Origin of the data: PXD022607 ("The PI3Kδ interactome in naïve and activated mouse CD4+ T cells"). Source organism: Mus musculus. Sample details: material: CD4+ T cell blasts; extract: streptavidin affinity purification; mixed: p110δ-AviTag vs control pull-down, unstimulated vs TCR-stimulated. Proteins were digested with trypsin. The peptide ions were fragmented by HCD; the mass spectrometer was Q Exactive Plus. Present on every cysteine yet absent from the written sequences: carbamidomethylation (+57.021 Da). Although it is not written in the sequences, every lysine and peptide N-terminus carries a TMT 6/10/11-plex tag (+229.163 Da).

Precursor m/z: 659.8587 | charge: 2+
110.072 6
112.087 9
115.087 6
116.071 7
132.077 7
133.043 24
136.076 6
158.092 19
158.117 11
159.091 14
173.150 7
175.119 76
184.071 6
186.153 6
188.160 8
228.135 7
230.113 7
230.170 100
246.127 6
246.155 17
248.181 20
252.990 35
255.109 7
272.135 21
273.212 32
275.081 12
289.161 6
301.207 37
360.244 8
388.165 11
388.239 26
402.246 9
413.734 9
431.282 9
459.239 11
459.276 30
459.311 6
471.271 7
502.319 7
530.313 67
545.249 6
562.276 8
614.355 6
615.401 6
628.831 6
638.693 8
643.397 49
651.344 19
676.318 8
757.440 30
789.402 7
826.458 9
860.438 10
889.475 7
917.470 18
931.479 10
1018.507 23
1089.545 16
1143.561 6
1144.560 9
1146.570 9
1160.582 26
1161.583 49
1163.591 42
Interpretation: ASAALNCLNR
Match confidence: high
Chemical formula: C51[13C]4H96N17[15N]O17S
Calculated monoisotopic mass: 1317.7026 Da
Matched intensity: 65%
Bond coverage: 9 of 9
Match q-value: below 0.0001
Protein match: Rapamycin-insensitive companion of mTOR (Rictor, Q6QI06)
Position in protein: 469-478
Order taken from the database: none
Annotation: 175.119 [y1]; 289.161 [y2]; 402.246 [y3]; 562.276 [y4]; 676.318 [y5]; 789.402 [y6]; 860.438 [y7]; 931.479 [y8]; 1018.507 [y9]; 301.207 [b1]; 388.239 [b2]; 459.276 [b3]; 530.313 [b4]; 643.397 [b5]; 757.440 [b6]; 917.470 [b7]; 158.092 [y1-NH3]; 272.135 [y2-NH3]; 545.249 [y4-NH3]; 273.212 [a1]; 360.244 [a2]; 431.282 [a3]; 502.319 [a4]; 615.401 [a5]; 889.475 [a7]; 651.344 [precursor-NH3²⁺]; 228.135 [LN internal]; 230.113 [SAA internal]; 275.081 [NC internal]; 388.165 [LNC internal]; 112.087 [immonium R-NH3]; 133.043 [immonium C(cam)]; 230.170 [tag ion]